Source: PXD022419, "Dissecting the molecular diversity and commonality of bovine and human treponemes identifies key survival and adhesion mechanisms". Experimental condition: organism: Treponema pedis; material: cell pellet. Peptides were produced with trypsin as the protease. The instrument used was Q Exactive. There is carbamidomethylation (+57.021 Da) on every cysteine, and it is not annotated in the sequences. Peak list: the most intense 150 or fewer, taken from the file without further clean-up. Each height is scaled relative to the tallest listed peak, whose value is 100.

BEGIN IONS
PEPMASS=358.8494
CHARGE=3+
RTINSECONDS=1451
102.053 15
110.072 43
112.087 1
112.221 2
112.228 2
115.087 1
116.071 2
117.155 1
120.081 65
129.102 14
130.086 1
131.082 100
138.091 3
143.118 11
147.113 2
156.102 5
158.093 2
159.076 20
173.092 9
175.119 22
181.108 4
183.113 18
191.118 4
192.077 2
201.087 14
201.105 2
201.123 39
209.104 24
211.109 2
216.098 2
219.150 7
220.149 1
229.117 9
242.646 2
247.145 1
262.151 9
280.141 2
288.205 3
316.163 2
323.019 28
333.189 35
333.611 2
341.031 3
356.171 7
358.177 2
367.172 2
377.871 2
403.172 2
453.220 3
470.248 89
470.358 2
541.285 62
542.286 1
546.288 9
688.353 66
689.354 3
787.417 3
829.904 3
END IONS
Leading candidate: SAEVFAHASR (0.99)
Elemental formula: C46H71N15O15
Calculated mass: 1073.5254 Da
Precursor error: +0.9 ppm
Bond coverage: 8 of 9
Precursor neutral mass: 1073.526 Da
Residues whose order the peaks leave open: S1-A2
Peak labels: y1 = 175.119 | y2 = 262.151 | y3 = 333.189 | y4 = 470.248 | y5 = 541.285 | y6 = 688.353 | y7 = 787.417 | b2 = 159.076 | y1-NH3 = 158.093 | y3-NH3 = 316.163 | y4-NH3 = 453.220 | a2 = 131.082 | int. AE-CO = 173.092 | int. AH-CO = 181.108 | int. AE = 201.087 | int. EV-CO = 201.123 | int. AH = 209.104 | int. EV-H2O = 211.109 | int. VF-CO = 219.150 | int. EV = 229.117 | int. VF = 247.145 | int. AHA = 280.141 | int. FAH = 356.171 | int. AHAS = 367.172 | immonium H = 110.072 | immonium R-NH3 = 112.087 | immonium F = 120.081 | y5 M+1 = 542.286 | y6 M+1 = 689.354